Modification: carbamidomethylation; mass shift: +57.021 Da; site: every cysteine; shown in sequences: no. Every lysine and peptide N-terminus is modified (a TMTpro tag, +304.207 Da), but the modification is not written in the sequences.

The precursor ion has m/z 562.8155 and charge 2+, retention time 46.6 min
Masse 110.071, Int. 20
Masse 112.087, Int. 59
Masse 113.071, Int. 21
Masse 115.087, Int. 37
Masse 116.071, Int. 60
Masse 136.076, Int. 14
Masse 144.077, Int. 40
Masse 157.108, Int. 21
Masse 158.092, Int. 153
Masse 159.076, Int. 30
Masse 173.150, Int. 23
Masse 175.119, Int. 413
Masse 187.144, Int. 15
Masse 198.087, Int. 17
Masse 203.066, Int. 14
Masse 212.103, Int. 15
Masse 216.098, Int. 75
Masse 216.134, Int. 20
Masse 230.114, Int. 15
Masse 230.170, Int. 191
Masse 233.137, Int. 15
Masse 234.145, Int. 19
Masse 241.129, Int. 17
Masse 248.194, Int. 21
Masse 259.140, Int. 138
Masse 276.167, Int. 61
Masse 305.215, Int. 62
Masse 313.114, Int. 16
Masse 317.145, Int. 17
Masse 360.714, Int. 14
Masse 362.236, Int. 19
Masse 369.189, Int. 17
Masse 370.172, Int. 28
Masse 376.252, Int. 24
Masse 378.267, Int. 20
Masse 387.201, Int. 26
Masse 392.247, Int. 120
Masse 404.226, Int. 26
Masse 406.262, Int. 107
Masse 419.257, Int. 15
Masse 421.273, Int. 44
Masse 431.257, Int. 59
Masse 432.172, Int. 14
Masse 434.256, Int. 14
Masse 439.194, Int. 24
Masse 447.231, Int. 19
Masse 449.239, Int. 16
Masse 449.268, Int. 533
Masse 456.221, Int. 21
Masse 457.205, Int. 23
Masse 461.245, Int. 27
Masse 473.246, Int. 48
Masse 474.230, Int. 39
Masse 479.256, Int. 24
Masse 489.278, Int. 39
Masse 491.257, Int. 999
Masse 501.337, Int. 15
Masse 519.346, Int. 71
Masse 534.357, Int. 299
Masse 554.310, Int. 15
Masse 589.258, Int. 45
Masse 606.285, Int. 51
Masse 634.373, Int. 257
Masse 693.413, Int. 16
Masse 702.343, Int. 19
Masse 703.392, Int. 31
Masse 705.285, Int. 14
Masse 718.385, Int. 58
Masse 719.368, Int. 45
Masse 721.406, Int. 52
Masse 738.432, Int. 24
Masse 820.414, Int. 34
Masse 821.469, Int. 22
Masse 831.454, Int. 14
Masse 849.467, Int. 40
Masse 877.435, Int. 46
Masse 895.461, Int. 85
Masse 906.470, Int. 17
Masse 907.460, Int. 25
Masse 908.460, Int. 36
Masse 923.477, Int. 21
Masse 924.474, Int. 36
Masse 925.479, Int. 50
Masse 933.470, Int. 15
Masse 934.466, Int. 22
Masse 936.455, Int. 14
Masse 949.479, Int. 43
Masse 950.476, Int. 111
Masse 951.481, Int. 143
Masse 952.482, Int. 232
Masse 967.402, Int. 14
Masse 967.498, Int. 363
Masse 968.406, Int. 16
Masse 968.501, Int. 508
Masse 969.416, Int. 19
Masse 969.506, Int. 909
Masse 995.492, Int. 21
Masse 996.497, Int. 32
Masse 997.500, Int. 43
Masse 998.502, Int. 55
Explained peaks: {"175.119": "y1", "276.167": "y2", "404.226": "y3", "491.257": "y4", "606.285": "y5", "719.368": "y6", "406.262": "b1", "519.346": "b2", "634.373": "b3", "721.406": "b4", "849.467": "b5", "157.108": "y1-H2O", "158.092": "y1-NH3", "259.140": "y2-NH3", "387.201": "y3-NH3", "473.246": "y4-H2O", "474.230": "y4-NH3", "589.258": "y5-NH3", "702.343": "y6-NH3", "501.337": "b2-H2O", "703.392": "b4-H2O", "831.454": "b5-H2O", "378.267": "a1", "693.413": "a4", "821.469": "a5", "317.145": "internal SQT", "432.172": "internal DSQT", "112.087": "imm(R-NH3)", "305.215": "whole tag"}
Possible identities:
1. TLDSQTR, 99%
Mods: only the fixed ones; Formula: C40[13C]7H82N12[15N]2O17; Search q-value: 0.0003; Source protein: Large proline-rich protein BAG6 (BAG6, P46379); Position in protein: 23-29; Taxon: Homo sapiens; Order not fixed by the main ion series: none

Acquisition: The sample comes from Homo sapiens. The proteins underwent trypsin digestion. Instrument: Orbitrap Exploris 480, HCD.